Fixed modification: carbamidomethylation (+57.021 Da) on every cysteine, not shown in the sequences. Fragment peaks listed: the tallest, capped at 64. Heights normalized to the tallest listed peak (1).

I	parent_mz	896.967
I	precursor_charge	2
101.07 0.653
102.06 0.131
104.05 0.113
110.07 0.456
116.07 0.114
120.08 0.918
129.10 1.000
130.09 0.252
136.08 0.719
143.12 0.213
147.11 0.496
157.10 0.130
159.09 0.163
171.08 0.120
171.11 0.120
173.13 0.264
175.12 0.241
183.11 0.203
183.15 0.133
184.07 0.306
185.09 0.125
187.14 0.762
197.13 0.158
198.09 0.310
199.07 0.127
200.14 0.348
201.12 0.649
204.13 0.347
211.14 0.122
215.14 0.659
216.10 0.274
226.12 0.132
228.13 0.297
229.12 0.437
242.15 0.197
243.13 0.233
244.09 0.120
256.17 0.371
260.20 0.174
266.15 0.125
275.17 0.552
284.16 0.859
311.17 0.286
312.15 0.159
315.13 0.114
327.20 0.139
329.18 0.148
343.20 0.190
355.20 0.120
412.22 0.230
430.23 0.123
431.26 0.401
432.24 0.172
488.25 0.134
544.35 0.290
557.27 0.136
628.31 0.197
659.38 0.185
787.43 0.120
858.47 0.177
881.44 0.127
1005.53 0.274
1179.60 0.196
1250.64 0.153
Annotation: [(101.07, "Imm-Q"), (120.08, "Imm-F"), (129.10, "y1-H2O"), (130.09, "y1-NH3"), (147.11, "y1"), (187.14, "a2"), (197.13, "b2-H2O"), (204.13, "y2"), (215.14, "b2"), (228.13, "internal GVA"), (275.17, "y3"), (311.17, "internal LQS-H2O"), (315.13, "internal AQD"), (329.18, "internal LQS"), (343.20, "b3"), (412.22, "b4-H2O"), (430.23, "b4"), (431.26, "y5"), (544.35, "y6"), (659.38, "y7"), (787.43, "y8"), (858.47, "y9"), (1005.53, "y10"), (1179.60, "y12"), (1250.64, "y13")]
Top candidate: TLQSLASSFAQDIGVAGK, fairly high
Elemental formula: C78H129N21O27
Monoisotopic mass: 1791.9367 Da
Explained intensity: 49%
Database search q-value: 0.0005
Protein match: E3 ubiquitin-protein ligase listerin (rkr-1, Q7S834)
Protein positions: 673-690
Taxon: Neurospora crassa
Order taken from the database: T1-L2, G14-V15

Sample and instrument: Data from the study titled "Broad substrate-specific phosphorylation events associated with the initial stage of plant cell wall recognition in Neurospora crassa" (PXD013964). Taxon: Neurospora crassa. The sample: strain: FGSC 2489; genotype: wild type; medium: Vogel's salts, pre-grown on 2% sucrose; treatment: glucomannodextrins; dose: 2 mM; time: 2 minute. The proteins were cleaved with trypsin. Run on Q Exactive.